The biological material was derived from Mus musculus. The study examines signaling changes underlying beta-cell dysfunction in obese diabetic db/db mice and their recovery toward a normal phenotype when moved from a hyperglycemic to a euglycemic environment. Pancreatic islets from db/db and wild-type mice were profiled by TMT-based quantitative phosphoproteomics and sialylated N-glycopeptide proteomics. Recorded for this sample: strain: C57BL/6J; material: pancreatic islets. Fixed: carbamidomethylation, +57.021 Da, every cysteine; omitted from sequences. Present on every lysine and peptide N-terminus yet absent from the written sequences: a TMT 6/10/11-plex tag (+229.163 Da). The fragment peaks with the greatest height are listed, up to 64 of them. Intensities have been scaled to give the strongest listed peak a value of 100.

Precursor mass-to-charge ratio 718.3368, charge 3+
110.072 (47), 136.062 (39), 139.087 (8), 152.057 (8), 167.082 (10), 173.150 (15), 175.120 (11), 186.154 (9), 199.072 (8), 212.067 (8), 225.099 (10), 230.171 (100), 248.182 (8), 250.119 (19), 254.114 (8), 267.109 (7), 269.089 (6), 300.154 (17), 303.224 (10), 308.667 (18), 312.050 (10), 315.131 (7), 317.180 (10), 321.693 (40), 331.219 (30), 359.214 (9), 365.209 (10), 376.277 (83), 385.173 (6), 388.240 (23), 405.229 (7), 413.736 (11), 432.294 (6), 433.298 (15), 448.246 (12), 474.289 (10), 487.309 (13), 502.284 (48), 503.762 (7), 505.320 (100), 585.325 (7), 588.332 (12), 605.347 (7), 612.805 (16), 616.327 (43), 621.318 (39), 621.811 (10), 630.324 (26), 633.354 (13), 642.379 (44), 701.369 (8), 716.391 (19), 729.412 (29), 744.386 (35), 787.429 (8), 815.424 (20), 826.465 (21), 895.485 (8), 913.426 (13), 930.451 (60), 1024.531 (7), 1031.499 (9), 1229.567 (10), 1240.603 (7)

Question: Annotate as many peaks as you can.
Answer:
| m/z | ion |
|---|---|
| 376.28 | y1 +K |
| 505.32 | y2 +E |
| 642.38 | y3 +H |
| 321.69 | y3++ |
| 729.41 | y4 +S |
| 365.21 | y4++ |
| 826.47 | y5 +P |
| 413.74 | y5++ |
| 331.22 | b1 +T |
| 388.24 | b2 +G |
| 502.28 | b3 +N |
| 616.33 | b4 +N |
| 744.39 | b5 +Q |
| 815.42 | b6 +A |
| 930.45 | b7 +D |
| 1031.50 | b8 +T |
| 487.31 | y2-H2O |
| 895.49 | y6-H3PO4 |
| 448.25 | y6-H3PO4++ |
| 1024.53 | y7-H3PO4 |
| 1240.60 | y9-H3PO4 |
| 913.43 | b7-NH3 |
| 1229.57 | b10-H3PO4 |
| 303.22 | a1 |
| 474.29 | a3 |
| 588.33 | a4 |
| 716.39 | a5 |
| 787.43 | a6 |
| 225.10 | int SH |
| 267.11 | int HE |
| 315.13 | int QAD |
| 110.07 | imm. H |
| 230.17 | intact tag |

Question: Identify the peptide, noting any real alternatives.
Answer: TGNNQADTES(ph)PSHEK
Probability: 99%